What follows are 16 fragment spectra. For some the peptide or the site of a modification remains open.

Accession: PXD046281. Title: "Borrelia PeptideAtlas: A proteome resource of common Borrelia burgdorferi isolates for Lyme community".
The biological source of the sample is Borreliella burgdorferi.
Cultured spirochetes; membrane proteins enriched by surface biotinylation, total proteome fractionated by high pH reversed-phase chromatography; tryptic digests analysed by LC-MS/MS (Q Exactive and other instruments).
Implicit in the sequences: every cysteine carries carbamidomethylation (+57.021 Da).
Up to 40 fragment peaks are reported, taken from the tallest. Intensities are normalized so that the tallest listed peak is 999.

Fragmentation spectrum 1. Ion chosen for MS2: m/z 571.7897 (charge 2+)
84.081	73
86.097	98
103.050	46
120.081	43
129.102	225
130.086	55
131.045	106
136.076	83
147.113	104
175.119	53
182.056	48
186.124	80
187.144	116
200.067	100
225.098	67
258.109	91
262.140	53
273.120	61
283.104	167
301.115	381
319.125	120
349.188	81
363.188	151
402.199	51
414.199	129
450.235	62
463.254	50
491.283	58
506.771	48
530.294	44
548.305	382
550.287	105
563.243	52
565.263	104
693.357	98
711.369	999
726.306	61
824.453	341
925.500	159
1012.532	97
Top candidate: [Acetyl]-SSTIYGKTDK isolated at M+1
Certainty: secure, 99%
Also possible: none
Mods: acetylation on the N-terminus
Intensity explained: 65%
Peaks accounted for:
711.37 → y6
548.31 → y5
824.45 → y7
129.10 → y1-H2O
925.50 → y8
363.19 → y3
147.11 → y1
86.10 → L/I immonium
693.36 → y6-H2O
1012.53 → y9
136.08 → Y immonium
349.19 → internal YGK
186.12 → internal GK
84.08 → K-NH3 immonium
450.24 → internal YGKT
491.28 → y4
130.09 → y1-NH3
262.14 → y2
402.20 → internal GKTD
463.25 → y8++
506.77 → y9++
530.29 → y5-H2O

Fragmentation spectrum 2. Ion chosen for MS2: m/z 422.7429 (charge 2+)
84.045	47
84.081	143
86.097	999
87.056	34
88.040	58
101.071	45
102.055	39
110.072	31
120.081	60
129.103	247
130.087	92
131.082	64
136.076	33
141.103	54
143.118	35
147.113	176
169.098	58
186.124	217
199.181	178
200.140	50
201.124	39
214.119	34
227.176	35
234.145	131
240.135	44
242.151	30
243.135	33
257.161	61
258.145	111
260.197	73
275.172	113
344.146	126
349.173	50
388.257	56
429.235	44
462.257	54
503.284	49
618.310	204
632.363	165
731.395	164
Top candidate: LIDN[Deamidated]GAKL
Certainty: secure, 99%
Also possible: none
Mods: deamidation on N4
Precursor error: +1.3 ppm
Intensity explained: 51%
Peaks accounted for:
86.10 → L/I immonium
618.31 → y6
199.18 → a2
731.40 → y7
84.08 → K-NH3 immonium
344.15 → internal IDN[Deamidated]
260.20 → y2
257.16 → internal GAK
88.04 → D immonium
388.26 → y4
200.14 → internal AK
503.28 → y5
227.18 → b2

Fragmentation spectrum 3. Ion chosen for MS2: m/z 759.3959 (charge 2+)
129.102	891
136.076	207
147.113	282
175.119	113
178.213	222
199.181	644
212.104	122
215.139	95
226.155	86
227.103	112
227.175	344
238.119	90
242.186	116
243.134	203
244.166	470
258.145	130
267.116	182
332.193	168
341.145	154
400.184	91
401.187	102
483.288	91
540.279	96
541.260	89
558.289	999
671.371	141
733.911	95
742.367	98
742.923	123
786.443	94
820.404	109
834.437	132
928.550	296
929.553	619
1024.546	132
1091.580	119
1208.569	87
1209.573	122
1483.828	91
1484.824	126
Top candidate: none found

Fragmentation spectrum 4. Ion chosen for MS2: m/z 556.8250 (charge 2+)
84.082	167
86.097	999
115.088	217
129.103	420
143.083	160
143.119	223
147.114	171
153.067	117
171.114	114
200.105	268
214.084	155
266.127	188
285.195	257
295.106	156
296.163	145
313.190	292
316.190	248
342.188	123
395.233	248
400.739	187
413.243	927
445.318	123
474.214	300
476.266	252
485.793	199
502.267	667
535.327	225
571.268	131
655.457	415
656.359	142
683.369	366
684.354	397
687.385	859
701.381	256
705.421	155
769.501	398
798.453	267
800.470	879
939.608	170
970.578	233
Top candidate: [Acetyl]-VGIIGKPNSGK isolated at M+1
Certainty: probable, 90%
Also possible: none
Mods: acetylation on the N-terminus
Intensity explained: 40%
Peaks accounted for:
86.10 → L/I immonium
800.47 → y8
687.39 → y7
502.27 → y5
129.10 → y1-H2O
970.58 → y10
485.79 → y10++
400.74 → y8++
147.11 → y1
84.08 → K-NH3 immonium
171.11 → a2

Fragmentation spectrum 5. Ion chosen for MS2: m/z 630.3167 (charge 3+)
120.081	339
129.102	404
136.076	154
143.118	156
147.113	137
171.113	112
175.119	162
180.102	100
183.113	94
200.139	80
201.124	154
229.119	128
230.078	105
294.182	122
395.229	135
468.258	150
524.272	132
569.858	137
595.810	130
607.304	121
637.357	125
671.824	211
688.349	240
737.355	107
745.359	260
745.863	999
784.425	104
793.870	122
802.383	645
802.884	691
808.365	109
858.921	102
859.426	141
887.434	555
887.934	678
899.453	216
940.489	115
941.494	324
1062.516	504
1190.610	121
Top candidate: no confident match

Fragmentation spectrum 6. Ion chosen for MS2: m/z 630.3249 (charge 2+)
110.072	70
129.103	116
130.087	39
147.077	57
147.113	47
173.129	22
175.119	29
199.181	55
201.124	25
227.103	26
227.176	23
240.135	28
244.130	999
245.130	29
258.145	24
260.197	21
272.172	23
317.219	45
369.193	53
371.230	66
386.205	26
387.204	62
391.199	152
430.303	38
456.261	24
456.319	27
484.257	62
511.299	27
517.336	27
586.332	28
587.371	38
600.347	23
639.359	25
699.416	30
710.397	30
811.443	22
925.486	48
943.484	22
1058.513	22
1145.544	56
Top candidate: not identified

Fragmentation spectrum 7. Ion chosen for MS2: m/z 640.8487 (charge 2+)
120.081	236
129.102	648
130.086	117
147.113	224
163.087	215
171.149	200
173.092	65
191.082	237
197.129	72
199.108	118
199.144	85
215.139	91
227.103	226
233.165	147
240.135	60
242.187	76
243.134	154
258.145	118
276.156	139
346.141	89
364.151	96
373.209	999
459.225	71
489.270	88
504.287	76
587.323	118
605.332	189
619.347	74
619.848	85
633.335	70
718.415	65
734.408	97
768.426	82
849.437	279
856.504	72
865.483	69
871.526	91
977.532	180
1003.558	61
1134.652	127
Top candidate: [Acetyl]-FLKDFTIPEK isolated at M+1
Certainty: secure, 99%
Also possible: none
Mods: acetylation on the N-terminus
Intensity explained: 63%
Peaks accounted for:
373.21 → y3
129.10 → y1-H2O
849.44 → y7
120.08 → F immonium
227.10 → internal PE
147.11 → y1
977.53 → y8
276.16 → y2
199.11 → internal PE-CO
258.15 → y2-H2O
130.09 → y1-NH3
734.41 → y6
364.15 → internal DFT
215.14 → internal TI
346.14 → internal DFT-H2O
489.27 → y8++
242.19 → internal LK
504.29 → internal LKDF
197.13 → internal TI-H2O

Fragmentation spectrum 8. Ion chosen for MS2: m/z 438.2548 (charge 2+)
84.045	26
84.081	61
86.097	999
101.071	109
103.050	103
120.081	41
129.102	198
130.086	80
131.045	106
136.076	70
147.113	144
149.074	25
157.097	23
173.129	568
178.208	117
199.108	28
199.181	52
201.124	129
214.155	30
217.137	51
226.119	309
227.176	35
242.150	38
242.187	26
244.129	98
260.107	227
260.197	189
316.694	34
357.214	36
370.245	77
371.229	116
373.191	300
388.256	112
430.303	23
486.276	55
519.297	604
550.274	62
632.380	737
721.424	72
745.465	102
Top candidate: KN[Deamidated]LMQLK
Certainty: secure, 98%
Also possible: none
Mods: deamidation on N2
Precursor error: +0.5 ppm
Intensity explained: 74%
Peaks accounted for:
86.10 → L/I immonium
632.38 → y5
519.30 → y4
226.12 → b2-H2O
373.19 → internal LMQ
260.11 → internal MQ
129.10 → y1-H2O
260.20 → y2
147.11 → y1
371.23 → y3-NH3
388.26 → y3
101.07 → Q immonium
244.13 → b2
130.09 → y1-NH3
370.25 → y3-H2O
84.08 → K-NH3 immonium
486.28 → internal LMQL
242.15 → internal QL
357.21 → b3
316.69 → y5++
214.16 → internal QL-CO
84.05 → Q-NH3 immonium
242.19 → y2-H2O

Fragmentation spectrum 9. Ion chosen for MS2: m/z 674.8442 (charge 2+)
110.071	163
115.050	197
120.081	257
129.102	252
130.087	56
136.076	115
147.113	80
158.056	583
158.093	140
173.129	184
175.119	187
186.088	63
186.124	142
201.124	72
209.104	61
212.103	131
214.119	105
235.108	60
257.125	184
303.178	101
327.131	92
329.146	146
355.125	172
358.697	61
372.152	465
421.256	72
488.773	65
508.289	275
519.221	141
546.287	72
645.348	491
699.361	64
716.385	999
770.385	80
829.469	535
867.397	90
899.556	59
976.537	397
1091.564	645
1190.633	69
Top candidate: no peptide assigned

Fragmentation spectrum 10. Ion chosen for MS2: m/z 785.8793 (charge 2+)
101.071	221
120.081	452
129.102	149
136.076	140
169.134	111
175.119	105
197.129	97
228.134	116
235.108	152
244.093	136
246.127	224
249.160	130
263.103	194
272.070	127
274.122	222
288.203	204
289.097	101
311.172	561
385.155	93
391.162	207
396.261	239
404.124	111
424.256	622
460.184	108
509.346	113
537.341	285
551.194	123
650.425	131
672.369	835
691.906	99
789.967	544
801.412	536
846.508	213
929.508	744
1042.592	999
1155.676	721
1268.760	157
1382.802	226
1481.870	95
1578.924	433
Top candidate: no peptide assigned

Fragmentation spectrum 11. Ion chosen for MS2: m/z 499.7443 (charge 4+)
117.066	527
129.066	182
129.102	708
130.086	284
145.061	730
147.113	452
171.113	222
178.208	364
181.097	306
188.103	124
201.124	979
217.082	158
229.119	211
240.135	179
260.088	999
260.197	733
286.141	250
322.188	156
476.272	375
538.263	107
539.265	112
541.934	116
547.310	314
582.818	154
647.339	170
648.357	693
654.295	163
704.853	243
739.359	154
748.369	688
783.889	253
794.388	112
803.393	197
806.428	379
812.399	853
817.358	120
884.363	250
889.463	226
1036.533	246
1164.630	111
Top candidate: no peptide assigned

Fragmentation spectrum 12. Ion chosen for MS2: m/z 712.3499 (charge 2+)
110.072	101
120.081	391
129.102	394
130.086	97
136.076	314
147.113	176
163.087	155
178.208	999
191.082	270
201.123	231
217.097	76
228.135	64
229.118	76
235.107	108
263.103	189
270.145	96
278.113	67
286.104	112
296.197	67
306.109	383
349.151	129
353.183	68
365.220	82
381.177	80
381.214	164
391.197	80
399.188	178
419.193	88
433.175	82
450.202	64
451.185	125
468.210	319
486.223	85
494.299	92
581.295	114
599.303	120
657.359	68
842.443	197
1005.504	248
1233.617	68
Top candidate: [Acetyl]-FDLYNAYLAYK isolated at M+1
Certainty: secure, 99%
Also possible: none
Mods: acetylation on the N-terminus
Intensity explained: 35%
Peaks accounted for:
129.10 → y1-H2O
120.08 → F immonium
136.08 → Y immonium
1005.50 → y8
842.44 → y7
147.11 → y1
381.21 → y3
349.15 → internal YNA
130.09 → y1-NH3
494.30 → y4
391.20 → internal LYN
657.36 → y5
1233.62 → y10

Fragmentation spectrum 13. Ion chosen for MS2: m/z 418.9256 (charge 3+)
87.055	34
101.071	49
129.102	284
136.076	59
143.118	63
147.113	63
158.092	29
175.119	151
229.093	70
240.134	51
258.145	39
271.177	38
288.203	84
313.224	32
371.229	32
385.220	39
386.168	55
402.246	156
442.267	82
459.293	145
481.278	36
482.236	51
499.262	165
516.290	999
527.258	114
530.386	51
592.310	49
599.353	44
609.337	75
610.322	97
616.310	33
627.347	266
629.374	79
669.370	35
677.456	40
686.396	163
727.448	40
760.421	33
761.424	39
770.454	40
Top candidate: none found

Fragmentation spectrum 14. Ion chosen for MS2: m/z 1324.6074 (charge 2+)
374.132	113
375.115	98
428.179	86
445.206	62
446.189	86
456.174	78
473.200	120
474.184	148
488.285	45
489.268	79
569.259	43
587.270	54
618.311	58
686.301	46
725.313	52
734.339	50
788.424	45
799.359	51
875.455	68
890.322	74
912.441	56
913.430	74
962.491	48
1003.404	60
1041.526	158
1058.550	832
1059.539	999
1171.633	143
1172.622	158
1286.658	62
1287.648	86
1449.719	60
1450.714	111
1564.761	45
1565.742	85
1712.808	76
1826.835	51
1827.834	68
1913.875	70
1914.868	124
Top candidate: DSN[Deamidated]GVIFSDFDYDIPSSGLENN[Deamidated]IK
Certainty: uncertain, 45%
Also possible: DSN[Deamidated]GVIFSDFDYDIPSSGLEN[Deamidated]NIK [uncertain, 40%]
Peaks accounted for, taking the likeliest candidate:
1059.54 → y10
1172.62 → y11
1041.53 → y10-H2O
474.18 → b5
1914.87 → y17
1450.71 → y13
375.12 → b4
1287.65 → y12
446.19 → a5
1565.74 → y14
489.27 → y4
456.17 → b5-H2O
1712.81 → y15
875.46 → y8
1827.83 → y16
618.31 → y5
587.27 → b6
734.34 → b7
962.49 → y9
788.42 → y7
569.26 → b6-H2O

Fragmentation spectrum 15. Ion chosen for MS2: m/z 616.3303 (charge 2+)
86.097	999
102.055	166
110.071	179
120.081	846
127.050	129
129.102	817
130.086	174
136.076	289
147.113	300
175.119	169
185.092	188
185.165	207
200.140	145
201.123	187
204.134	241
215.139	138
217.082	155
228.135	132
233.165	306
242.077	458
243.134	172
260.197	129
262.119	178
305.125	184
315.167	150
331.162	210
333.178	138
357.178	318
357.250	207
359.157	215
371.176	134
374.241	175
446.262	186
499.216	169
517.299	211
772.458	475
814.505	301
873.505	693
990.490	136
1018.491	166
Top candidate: [Acetyl]-TDVTGVVALEGK isolated at M+1
Certainty: probable, 90%
Also possible: none
Mods: acetylation on the N-terminus
Intensity explained: 42%
Peaks accounted for:
86.10 → L/I immonium
129.10 → y1-H2O
873.51 → y9
772.46 → y8
147.11 → y1
204.13 → y2
517.30 → y5
446.26 → y4
130.09 → y1-NH3
102.06 → E immonium
315.17 → y3-H2O
333.18 → y3

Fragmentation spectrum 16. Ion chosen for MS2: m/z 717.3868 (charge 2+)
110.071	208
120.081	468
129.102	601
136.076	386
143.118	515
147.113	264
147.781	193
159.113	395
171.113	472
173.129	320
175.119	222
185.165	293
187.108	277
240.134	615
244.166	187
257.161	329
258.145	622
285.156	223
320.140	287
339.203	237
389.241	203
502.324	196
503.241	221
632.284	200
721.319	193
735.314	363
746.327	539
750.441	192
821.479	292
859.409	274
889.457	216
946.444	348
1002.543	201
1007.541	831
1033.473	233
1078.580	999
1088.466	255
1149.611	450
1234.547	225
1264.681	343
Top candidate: unknown